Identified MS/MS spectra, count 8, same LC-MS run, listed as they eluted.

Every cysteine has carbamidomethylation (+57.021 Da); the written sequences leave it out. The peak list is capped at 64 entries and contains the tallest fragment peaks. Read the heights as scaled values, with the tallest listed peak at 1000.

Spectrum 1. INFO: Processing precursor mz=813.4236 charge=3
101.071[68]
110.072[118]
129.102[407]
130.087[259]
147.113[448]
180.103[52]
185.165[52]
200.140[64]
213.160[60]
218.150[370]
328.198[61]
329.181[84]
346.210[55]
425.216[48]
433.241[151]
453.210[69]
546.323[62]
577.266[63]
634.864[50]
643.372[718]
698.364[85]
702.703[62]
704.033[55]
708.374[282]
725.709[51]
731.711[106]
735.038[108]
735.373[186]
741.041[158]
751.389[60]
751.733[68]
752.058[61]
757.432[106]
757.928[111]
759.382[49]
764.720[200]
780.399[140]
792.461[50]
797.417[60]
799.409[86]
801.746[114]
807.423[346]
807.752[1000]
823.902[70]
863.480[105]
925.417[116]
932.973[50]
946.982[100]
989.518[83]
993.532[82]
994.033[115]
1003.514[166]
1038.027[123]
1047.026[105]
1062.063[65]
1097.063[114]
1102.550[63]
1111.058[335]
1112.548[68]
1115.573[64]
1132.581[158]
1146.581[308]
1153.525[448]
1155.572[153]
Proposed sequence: VSEHSGGRDLDSLHRFVLSQAK
Estimated confidence: 0.90
Modified residues: none; Calculated monoisotopic mass: 2437.2462 Da; Precursor error: +1.1 ppm; Cleavages seen: 12 of 21; Residues the ladder does not order: S5-D9, L10-D11, S12-R15, F16-V17
Labelled peaks:
m/z 101.071: imm(Q)
m/z 110.072: imm(H)
m/z 129.102: y1-H2O
m/z 130.087: y1-NH3
m/z 147.113: y1
m/z 185.165: VL-CO internal
m/z 200.140: y2-H2O
m/z 213.160: VL internal
m/z 218.150: y2
m/z 328.198: y3-H2O
m/z 329.181: y3-NH3
m/z 346.210: y3
m/z 425.216: a4
m/z 433.241: y4
m/z 453.210: b4
m/z 546.323: y5
m/z 577.266: b11^2
m/z 634.864: y11-NH3^2
m/z 643.372: y11^2
m/z 708.374: y19^3
m/z 751.389: y20^3
m/z 757.432: y13^2
m/z 757.928: y13^2+i
m/z 780.399: y21^3
m/z 792.461: y7
m/z 807.423: precursor-H2O^3
m/z 807.752: precursor-NH3^3
m/z 823.902: b15^2
m/z 925.417: b9
m/z 946.982: b17^2
m/z 993.532: y18^2
m/z 994.033: y18^2+i
m/z 1003.514: b18^2
m/z 1038.027: b19-H2O^2
m/z 1047.026: b19^2
m/z 1062.063: y19^2
m/z 1102.550: b20-NH3^2
m/z 1111.058: b20^2
m/z 1146.581: b21^2
m/z 1153.525: b11

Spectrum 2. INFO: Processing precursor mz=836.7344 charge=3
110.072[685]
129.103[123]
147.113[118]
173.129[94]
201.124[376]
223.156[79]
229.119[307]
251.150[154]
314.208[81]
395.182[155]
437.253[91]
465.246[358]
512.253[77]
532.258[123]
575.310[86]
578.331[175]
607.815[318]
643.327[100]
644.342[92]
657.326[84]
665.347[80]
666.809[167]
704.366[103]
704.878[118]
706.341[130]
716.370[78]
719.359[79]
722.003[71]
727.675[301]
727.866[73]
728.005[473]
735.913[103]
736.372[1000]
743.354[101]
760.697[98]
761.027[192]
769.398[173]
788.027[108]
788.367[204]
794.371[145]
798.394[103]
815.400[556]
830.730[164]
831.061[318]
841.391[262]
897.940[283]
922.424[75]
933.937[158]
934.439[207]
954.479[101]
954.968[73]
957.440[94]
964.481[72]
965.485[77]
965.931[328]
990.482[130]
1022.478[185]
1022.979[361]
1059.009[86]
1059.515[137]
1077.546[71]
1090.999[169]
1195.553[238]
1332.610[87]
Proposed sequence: DLVHLSHNM[Oxidation]LHGDGTNRWFDK
Estimated confidence: 0.99
Modified residues: oxidation on M9; Calculated monoisotopic mass: 2507.1764 Da; Precursor error: +2.0 ppm; Cleavages seen: 11 of 20; Residues the ladder does not order: H7-M9, G12-D13, G14-D20
Labelled peaks:
m/z 110.072: imm(H)
m/z 129.103: y1-H2O
m/z 147.113: y1
m/z 201.124: a2
m/z 229.119: b2
m/z 437.253: a4
m/z 465.246: b4
m/z 512.253: y8^2
m/z 532.258: b9^2
m/z 578.331: b5
m/z 657.326: b11^2
m/z 666.809: y11^2
m/z 727.675: y18^3
m/z 728.005: y18^3+i
m/z 743.354: b13^2
m/z 760.697: y19^3
m/z 761.027: y19^3+i
m/z 798.394: y20^3
m/z 815.400: precursor-CH4SO^3
m/z 830.730: precursor-H2O^3
m/z 831.061: precursor-NH3^3
m/z 922.424: y15^2
m/z 933.937: y16-CH4SO^2
m/z 934.439: y16-CH4SO^2+i
m/z 965.931: y16^2
m/z 990.482: y17-CH4SO^2
m/z 1022.478: y17^2
m/z 1022.979: y17^2+i
m/z 1059.009: y18-CH4SO^2
m/z 1059.515: y18-CH4SO^2+i
m/z 1090.999: y18^2
m/z 1195.553: y10
m/z 1332.610: y11

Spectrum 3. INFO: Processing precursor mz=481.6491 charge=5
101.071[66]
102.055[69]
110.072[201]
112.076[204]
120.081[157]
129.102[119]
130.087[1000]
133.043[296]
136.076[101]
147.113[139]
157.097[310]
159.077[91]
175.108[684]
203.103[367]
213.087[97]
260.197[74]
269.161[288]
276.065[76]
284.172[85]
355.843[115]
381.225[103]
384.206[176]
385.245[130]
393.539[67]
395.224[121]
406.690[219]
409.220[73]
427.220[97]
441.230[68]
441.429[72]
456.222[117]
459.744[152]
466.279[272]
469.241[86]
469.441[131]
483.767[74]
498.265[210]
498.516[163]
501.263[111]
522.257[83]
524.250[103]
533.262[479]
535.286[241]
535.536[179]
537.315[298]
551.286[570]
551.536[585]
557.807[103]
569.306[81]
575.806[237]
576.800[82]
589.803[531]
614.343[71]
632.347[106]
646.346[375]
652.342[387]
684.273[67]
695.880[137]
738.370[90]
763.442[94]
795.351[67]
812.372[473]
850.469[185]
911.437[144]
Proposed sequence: TTPDGRLLHEM[Oxidation]ILVCDAYRK
Estimated confidence: 0.90
Modified residues: oxidation on M11; Calculated monoisotopic mass: 2403.2039 Da; Precursor error: +2.2 ppm; Cleavages seen: 8 of 19; Residues the ladder does not order: P3-M11, Y18-R19
Labelled peaks:
m/z 102.055: imm(E)
m/z 110.072: imm(H)
m/z 129.102: y1-H2O
m/z 130.087: y1-NH3
m/z 133.043: imm(C(cam))
m/z 136.076: imm(Y)
m/z 147.113: y1
m/z 175.108: a2
m/z 203.103: b2
m/z 269.161: y4^2
m/z 406.690: y6^2
m/z 441.230: y18^5
m/z 441.429: y18^5+i
m/z 456.222: y7^2
m/z 466.279: y3
m/z 537.315: y4
m/z 569.306: y9^2
m/z 652.342: y5
m/z 795.351: y6-NH3
m/z 812.372: y6
m/z 911.437: y7

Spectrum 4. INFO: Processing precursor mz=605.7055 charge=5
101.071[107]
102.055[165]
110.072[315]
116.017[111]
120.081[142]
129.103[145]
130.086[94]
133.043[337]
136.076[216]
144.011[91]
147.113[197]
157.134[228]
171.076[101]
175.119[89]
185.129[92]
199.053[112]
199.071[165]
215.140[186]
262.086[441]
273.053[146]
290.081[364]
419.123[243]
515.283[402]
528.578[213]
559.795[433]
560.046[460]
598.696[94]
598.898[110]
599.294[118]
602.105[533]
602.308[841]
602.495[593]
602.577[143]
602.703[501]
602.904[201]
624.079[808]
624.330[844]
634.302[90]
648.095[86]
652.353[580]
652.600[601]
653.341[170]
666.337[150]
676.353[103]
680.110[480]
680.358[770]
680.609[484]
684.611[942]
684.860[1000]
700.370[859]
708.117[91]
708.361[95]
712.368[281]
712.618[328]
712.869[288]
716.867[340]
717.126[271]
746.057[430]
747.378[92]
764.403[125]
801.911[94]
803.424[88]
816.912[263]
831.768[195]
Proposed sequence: CEELSGLHGQLQEARAENSQLTERIR
Estimated confidence: 0.90
Modified residues: only the fixed ones; Calculated monoisotopic mass: 3023.4843 Da; Precursor error: +2.3 ppm; Cleavages seen: 7 of 25; Residues the ladder does not order: C1-E2, S5-L7, G9-E13, A14-I25
Labelled peaks:
m/z 101.071: imm(Q)
m/z 102.055: imm(E)
m/z 110.072: imm(H)
m/z 133.043: a1
m/z 175.119: y1
m/z 262.086: a2
m/z 290.081: b2
m/z 419.123: b3
m/z 515.283: y13^3
m/z 602.105: precursor-H2O^5
m/z 602.308: precursor-H2O^5+i
m/z 700.370: y18^3
m/z 746.057: y19^3
m/z 831.768: y22^3

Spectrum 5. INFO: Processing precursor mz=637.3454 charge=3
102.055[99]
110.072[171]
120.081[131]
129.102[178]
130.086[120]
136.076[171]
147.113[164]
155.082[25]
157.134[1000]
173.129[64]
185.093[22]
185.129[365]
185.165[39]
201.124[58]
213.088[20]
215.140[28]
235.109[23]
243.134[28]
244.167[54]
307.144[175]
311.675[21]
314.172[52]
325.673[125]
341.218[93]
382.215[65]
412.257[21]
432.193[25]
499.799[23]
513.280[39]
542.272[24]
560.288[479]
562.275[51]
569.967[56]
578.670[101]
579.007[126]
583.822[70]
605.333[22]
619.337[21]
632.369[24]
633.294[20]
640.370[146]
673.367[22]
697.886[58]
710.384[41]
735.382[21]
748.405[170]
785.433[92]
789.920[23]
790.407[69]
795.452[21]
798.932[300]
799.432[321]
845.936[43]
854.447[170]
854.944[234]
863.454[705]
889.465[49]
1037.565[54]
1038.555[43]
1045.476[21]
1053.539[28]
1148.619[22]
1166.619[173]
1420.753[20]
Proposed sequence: AIETTDIISRHLPGVCK
Estimated confidence: 0.99
Modified residues: only the fixed ones; Calculated monoisotopic mass: 1909.0091 Da; Precursor error: +2.7 ppm; Cleavages seen: 10 of 16; Residues the ladder does not order: A1-I2, I8-H11, P13-V15
Labelled peaks:
m/z 102.055: imm(E)
m/z 110.072: imm(H)
m/z 129.102: y1-H2O
m/z 130.086: y1-NH3
m/z 147.113: y1
m/z 155.082: PG internal
m/z 157.134: a2
m/z 173.129: IS-CO internal
m/z 185.129: b2
m/z 201.124: IS internal
m/z 215.140: IE-CO internal
m/z 243.134: IE internal
m/z 307.144: y2
m/z 314.172: b3
m/z 560.288: y5
m/z 583.822: y10^2
m/z 619.337: b11^2
m/z 640.370: y11^2
m/z 673.367: y6
m/z 697.886: y12^2
m/z 748.405: y13^2
m/z 789.920: y14-H2O^2
m/z 798.932: y14^2
m/z 799.432: y14^2+i
m/z 854.447: y15-H2O^2
m/z 854.944: y15-NH3^2
m/z 863.454: y15^2

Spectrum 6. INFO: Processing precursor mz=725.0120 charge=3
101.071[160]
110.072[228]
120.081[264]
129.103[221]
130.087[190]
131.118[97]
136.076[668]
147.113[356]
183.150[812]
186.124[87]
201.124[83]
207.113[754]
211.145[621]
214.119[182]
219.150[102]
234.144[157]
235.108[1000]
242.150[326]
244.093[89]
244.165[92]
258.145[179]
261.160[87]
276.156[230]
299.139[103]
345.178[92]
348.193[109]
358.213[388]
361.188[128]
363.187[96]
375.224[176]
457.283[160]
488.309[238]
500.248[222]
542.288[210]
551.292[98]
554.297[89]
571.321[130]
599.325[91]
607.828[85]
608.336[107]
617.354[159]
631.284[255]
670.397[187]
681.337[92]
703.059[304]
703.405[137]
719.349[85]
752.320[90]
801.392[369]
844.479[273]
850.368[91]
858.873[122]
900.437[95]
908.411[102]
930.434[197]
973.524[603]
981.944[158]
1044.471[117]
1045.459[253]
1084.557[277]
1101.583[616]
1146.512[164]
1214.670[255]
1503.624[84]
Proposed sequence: PLFVNVNDQTN[Deamidated]EGIMHESK
Estimated confidence: 0.90
Other candidates: PLFVNVN[Deamidated]DQTNEGIMHESK, 0.05
Localization is not certain.
Modified residues: deamidation on N11; Calculated monoisotopic mass: 2172.0157 Da; Precursor error: -0.7 ppm; Cleavages seen: 14 of 18; Residues the ladder does not order: P1-L2, N7-Q9, G13-I14
Labelled peaks for the first candidate:
m/z 101.071: imm(Q)
m/z 110.072: imm(H)
m/z 120.081: imm(F)
m/z 129.103: y1-H2O
m/z 130.087: y1-NH3
m/z 147.113: y1
m/z 183.150: a2
m/z 186.124: VN-CO internal
m/z 211.145: b2
m/z 214.119: VN internal
m/z 234.144: y2
m/z 244.093: DQ internal
m/z 261.160: LF internal
m/z 345.178: y3-H2O
m/z 358.213: b3
m/z 361.188: FVN internal
m/z 363.187: y3
m/z 457.283: b4
m/z 500.248: y4
m/z 554.297: b5-NH3
m/z 571.321: b5
m/z 631.284: y5
m/z 670.397: b6
m/z 719.349: precursor-NH3^3
m/z 752.320: y13^2
m/z 801.392: y7
m/z 850.368: y15-NH3^2
m/z 858.873: y15^2
m/z 908.411: y16^2
m/z 930.434: y8
m/z 981.944: y17^2
m/z 1045.459: y9
m/z 1146.512: y10
m/z 1503.624: y13

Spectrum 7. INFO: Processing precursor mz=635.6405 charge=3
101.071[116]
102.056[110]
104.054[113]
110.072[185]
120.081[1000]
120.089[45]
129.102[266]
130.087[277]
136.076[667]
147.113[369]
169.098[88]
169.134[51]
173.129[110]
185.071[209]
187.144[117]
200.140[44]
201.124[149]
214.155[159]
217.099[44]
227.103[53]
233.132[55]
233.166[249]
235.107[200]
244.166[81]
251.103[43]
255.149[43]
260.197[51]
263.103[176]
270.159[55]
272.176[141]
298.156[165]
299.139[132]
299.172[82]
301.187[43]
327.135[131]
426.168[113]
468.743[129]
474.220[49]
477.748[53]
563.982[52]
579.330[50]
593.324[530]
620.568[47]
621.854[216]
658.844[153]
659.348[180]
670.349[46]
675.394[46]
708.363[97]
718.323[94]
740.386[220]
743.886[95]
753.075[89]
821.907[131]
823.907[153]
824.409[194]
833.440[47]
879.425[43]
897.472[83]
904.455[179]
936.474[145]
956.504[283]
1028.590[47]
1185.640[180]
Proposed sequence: FDYYMPAIAGCREAIK
Estimated confidence: 0.99
Modified residues: only the fixed ones; Calculated monoisotopic mass: 1903.8961 Da; Precursor error: +1.9 ppm; Cleavages seen: 8 of 15; Residues the ladder does not order: P6-A9, G10-A14
Labelled peaks:
m/z 102.056: imm(E)
m/z 104.054: imm(M)
m/z 120.081: imm(F)
m/z 129.102: y1-H2O
m/z 130.087: y1-NH3
m/z 136.076: imm(Y)
m/z 147.113: y1
m/z 169.098: PA internal
m/z 235.107: a2
m/z 260.197: y2
m/z 263.103: b2
m/z 299.139: YY-CO internal
m/z 327.135: YY internal
m/z 426.168: b3
m/z 593.324: y11^2
m/z 658.844: y12^2
m/z 659.348: y12^2+i
m/z 740.386: y13^2
m/z 821.907: y14^2
m/z 833.440: y7
m/z 879.425: y15^2
m/z 1185.640: y11

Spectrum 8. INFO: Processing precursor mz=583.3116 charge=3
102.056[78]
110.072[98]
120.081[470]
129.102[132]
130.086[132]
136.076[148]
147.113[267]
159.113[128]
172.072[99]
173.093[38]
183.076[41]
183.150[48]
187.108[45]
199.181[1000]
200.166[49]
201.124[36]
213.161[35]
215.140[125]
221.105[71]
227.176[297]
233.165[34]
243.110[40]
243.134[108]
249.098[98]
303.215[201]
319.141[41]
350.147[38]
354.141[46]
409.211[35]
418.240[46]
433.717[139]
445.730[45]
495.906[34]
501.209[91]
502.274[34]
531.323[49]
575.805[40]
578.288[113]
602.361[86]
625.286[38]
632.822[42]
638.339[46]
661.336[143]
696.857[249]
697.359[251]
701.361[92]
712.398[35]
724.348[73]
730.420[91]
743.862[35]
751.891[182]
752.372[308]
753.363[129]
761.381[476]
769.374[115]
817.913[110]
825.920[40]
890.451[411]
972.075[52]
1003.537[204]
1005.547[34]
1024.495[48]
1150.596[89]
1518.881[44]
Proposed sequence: LLEAGNFICQALN[Deamidated]RK
Estimated confidence: 0.99
Modified residues: deamidation on N13; Calculated monoisotopic mass: 1746.9087 Da; Precursor error: +2.4 ppm; Cleavages seen: 14 of 14; Residues the ladder does not order: none
Labelled peaks:
m/z 102.056: imm(E)
m/z 120.081: imm(F)
m/z 129.102: y1-H2O
m/z 130.086: y1-NH3
m/z 147.113: y1
m/z 172.072: GN internal
m/z 199.181: a2
m/z 215.140: LE-CO internal
m/z 227.176: b2
m/z 243.110: AGN internal
m/z 243.134: LE internal
m/z 303.215: y2
m/z 319.141: GNF internal
m/z 418.240: y3
m/z 445.730: y7^2
m/z 502.274: y8^2
m/z 531.323: y4
m/z 575.805: y9^2
m/z 602.361: y5
m/z 632.822: y10^2
m/z 661.336: y11^2
m/z 696.857: y12^2
m/z 697.359: y12^2+i
m/z 730.420: y6
m/z 752.372: y13-H2O^2
m/z 761.381: y13^2
m/z 817.913: y14^2
m/z 890.451: y7
m/z 1003.537: y8
m/z 1150.596: y9

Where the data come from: The sample was obtained from Homo sapiens. The sample: method: Q Exactive, LC-MS/MS. Proteins were proteolysed with trypsin. Ions fragmented via HCD.